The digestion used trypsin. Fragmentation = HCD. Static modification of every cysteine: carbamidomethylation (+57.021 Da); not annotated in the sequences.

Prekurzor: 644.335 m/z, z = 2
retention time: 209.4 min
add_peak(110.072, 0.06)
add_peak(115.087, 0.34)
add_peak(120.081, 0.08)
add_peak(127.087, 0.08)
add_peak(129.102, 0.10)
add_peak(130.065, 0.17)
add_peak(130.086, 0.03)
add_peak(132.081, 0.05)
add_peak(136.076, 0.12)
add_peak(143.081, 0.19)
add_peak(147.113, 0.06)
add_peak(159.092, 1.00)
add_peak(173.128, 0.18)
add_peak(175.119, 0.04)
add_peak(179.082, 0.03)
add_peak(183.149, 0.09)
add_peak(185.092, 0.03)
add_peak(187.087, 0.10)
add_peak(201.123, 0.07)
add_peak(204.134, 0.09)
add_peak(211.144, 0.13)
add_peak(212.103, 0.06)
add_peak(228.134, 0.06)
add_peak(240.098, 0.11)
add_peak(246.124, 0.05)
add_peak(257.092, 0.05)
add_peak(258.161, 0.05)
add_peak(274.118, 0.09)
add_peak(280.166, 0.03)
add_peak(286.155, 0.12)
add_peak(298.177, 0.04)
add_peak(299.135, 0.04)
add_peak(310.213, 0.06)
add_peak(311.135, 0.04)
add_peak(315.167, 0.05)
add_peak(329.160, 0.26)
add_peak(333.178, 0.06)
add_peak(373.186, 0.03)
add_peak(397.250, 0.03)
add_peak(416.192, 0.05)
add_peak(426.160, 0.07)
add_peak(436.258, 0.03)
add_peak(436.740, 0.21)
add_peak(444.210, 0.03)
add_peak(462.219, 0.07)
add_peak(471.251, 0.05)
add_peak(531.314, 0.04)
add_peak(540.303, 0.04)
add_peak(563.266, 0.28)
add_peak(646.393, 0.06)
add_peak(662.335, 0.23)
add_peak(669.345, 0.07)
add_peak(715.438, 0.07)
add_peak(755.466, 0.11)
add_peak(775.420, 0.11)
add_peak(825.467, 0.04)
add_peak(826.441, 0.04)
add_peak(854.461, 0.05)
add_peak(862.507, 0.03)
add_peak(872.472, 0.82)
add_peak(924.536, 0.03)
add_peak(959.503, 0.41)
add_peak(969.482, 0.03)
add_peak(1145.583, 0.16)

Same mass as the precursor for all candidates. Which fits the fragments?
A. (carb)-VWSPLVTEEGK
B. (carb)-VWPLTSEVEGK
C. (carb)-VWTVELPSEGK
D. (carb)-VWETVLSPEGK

Chosen: A ((carb)-VWSPLVTEEGK). In terms of matched b and y ions, the counts are 15 for A, 7 for B, 7 for C and 7 for D.

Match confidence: very strong, 99%
Explained peaks:
mz,ion
115.087,a1
129.102,y1-H2O
130.086,y1-NH3
143.081,b1
147.113,y1
159.092,immonium W
173.128,internal-VT-CO
183.149,internal-PL-CO
185.092,internal-SP
201.123,internal-VT
204.134,y2
211.144,internal-PL
246.124,internal-WS-CO
274.118,internal-WS
280.166,internal-SPL-H2O
298.177,internal-SPL
310.213,internal-PLV
315.167,y3-H2O
329.160,b2
333.178,y3
416.192,b3
436.740,y8²⁺
444.210,y4-H2O
462.219,y4
471.251,y9-H2O²⁺
540.303,internal-PLVTE
563.266,y5
662.335,y6
669.345,internal-PLVTEE
775.420,y7
826.441,b7
854.461,y8-H2O
872.472,y8
959.503,y9
1145.583,y10